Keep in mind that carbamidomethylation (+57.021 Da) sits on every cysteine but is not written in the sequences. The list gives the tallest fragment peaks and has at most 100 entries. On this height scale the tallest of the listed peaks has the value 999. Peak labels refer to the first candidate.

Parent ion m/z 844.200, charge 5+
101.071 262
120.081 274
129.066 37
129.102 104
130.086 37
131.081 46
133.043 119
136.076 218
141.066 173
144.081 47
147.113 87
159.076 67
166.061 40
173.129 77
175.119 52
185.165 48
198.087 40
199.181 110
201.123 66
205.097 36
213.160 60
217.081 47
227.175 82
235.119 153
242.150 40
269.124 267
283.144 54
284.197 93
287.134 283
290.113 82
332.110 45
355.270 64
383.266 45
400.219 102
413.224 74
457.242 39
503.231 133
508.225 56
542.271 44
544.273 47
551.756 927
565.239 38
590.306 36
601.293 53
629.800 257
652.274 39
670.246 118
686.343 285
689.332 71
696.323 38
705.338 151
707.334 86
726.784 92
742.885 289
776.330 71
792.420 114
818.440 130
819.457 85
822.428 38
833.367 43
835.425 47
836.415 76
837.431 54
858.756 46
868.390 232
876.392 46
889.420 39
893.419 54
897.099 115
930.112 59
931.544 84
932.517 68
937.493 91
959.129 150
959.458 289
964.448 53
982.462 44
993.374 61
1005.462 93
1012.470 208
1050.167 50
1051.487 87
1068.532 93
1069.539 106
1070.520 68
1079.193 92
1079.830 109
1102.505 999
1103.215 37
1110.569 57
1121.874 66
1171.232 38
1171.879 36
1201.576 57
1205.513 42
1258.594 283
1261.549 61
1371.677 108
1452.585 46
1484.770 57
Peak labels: 175.119 y1, 413.224 y3, 542.271 y4, 705.338 y5, 868.390 y6, 1005.462 y7, 503.231 y7 2+, 1102.505 y8, 551.756 y8 2+, 1201.576 y9, 601.293 y9 2+, 1258.594 y10, 629.800 y10 2+, 1371.677 y11, 686.343 y11 2+, 1484.770 y12, 742.885 y12 2+, 792.420 y13 2+, 858.756 y22 3+, 897.099 y23 3+, 930.112 y24 3+, 959.129 y25 3+, 1012.470 y26 3+, 1050.167 y27 3+, 1121.874 y30 3+, 159.076 b2, 287.134 b3, 400.219 b4, 457.242 b5, 544.273 b6, 707.334 b7, 982.462 b10, 141.066 b2-H2O, 269.124 b3-H2O, 689.332 b7-H2O, 893.419 b9-H2O, 964.448 b10-H2O, 1051.487 b11-H2O, 131.081 a2, 129.066 int GA, 173.129 int SL-CO, 185.165 int LV-CO, 199.181 int LI-CO, 201.123 int SL, 205.097 int FG, 213.160 int LV, 217.081 int TD, 227.175 int LI, 235.119 int PH, 242.150 int QI, 284.197 int LIG, 383.266 int VLIG, 101.071 immonium Q, 120.081 immonium F, 133.043 immonium C(cam), 136.076 immonium Y, 959.458 y25 3+ isotope
Best match: GTQIGSYFGASLCSVDMDRDGSTDLVLIGVPHYYEHTR, 99%
Modified residues: only the fixed ones
Formula: C183H278N50O61S2
Intensity explained: 75%
Cleavages seen: 26 of 37
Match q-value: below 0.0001
Measured neutral mass: 4215.964 Da
Residues the ladder does not order: G1-T2, G9-A10, M17-L25, H36-T37

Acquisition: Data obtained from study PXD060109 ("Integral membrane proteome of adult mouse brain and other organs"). The specimen is from Mus musculus. The enzyme used for digestion was trypsin.